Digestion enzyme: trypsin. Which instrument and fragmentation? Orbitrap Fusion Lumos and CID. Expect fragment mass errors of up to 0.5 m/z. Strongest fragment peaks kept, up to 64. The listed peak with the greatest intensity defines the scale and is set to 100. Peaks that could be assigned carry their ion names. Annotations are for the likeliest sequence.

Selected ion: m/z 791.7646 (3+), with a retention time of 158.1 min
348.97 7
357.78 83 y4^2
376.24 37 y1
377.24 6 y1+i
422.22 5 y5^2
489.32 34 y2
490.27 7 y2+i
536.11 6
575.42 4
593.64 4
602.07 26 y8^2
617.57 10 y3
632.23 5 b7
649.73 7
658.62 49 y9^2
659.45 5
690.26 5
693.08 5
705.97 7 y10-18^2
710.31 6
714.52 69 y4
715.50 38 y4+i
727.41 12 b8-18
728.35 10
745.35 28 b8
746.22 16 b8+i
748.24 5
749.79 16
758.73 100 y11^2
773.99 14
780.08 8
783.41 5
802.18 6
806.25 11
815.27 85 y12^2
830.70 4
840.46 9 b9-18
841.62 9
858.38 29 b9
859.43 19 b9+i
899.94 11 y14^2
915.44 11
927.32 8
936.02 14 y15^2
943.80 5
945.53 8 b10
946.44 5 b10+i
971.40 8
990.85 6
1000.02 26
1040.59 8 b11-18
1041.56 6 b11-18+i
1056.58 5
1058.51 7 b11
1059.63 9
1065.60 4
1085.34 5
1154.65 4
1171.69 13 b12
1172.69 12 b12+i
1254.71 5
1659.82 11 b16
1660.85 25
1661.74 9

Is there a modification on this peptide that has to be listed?
Yes. Modification(s): a TMT 6/10/11-plex tag on K20.

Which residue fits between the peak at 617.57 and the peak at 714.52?
For a gap of 96.95, the match is proline (P), with residue mass 97.05.

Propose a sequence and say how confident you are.
MITSAAGIISLLDEDEPQLK[TMT6plex]
Confidence in the match: high

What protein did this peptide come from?
26S proteasome non-ATPase regulatory subunit 1 (PSMD1, Q99460), residues 1 to 20.

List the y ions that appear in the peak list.
y1, y2, y3, y4, y5, y8, y9, y11, y12, y14 and y15.